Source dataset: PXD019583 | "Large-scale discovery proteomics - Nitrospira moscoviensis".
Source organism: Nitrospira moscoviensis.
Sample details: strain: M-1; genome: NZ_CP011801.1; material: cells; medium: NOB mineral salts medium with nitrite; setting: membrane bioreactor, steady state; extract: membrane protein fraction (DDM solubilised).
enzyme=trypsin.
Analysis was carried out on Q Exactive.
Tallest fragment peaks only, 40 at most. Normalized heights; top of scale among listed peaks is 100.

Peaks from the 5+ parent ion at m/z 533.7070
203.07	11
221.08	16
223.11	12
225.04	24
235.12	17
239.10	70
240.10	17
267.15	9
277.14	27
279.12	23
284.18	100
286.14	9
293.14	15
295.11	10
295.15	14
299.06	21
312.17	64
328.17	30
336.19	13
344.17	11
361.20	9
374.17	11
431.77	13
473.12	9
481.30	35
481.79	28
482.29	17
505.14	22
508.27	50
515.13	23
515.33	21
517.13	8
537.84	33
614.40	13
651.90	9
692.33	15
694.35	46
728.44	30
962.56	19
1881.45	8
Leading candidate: RREPPLLVILDGVEDPHNVGAVLR, 90%
Modified residues: none; Molecular formula: C118H198N36O34; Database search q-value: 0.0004
Fragment matches:
481.30  b8 2+
537.84  b9 2+
728.44  y7
515.33  y5
962.56  y9
431.77  b7 2+
614.40  y6
651.90  b11 2+